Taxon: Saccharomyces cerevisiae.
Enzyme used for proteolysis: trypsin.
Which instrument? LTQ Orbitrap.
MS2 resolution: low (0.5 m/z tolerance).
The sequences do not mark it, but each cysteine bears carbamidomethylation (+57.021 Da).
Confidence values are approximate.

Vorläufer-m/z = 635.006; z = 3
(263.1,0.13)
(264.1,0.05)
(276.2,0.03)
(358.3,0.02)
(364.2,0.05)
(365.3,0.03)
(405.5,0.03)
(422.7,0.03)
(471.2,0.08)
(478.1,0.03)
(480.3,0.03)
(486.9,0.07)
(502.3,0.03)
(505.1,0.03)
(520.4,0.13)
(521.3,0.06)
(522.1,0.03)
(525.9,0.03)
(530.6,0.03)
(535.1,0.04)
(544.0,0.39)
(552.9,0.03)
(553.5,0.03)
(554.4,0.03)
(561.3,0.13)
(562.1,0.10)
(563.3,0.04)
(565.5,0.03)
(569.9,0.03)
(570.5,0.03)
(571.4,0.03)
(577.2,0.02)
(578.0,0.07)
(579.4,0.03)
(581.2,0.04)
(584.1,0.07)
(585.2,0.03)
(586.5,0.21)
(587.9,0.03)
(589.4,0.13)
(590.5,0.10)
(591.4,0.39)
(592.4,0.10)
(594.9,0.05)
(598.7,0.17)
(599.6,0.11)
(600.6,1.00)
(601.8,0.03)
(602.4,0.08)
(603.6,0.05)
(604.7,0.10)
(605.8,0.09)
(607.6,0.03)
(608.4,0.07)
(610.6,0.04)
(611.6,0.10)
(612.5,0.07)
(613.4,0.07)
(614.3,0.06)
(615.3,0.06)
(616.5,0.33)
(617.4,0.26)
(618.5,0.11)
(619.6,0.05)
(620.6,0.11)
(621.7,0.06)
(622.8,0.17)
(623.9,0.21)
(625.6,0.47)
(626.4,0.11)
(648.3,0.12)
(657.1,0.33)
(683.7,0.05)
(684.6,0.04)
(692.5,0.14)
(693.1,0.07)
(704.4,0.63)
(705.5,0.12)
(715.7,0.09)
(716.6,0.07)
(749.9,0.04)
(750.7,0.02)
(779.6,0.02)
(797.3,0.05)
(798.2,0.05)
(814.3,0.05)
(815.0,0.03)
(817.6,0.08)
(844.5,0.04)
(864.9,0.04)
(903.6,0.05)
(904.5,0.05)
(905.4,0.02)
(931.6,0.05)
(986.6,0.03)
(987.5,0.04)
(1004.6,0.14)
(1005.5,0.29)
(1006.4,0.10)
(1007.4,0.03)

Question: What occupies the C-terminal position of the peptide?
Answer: Residue: arginine (R).

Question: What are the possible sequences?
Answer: HLHTIIEQNILADETR
Posterior probability: 99%

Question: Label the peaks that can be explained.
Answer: [(276.2, "y2"), (520.4, "y4"), (591.4, "y5"), (704.4, "y6"), (817.6, "y7"), (931.6, "y8"), (602.4, "b5"), (844.5, "b7"), (544.0, "b9^2"), (600.6, "b10^2"), (657.1, "b11^2"), (692.5, "b12^2"), (521.3, "y4 iso1"), (592.4, "y5 iso1"), (705.5, "y6 iso1")]

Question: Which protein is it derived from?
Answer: Protein phosphatase 2C homolog 1 (PTC1, P35182), residues 72 to 87.

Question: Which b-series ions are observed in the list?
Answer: b5, b7, b9, b10, b11 and b12.

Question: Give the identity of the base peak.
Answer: m/z: 600.6 | Ion: b10^2 | Description: the first 10 residues (HLHTIIEQNI), charge 2+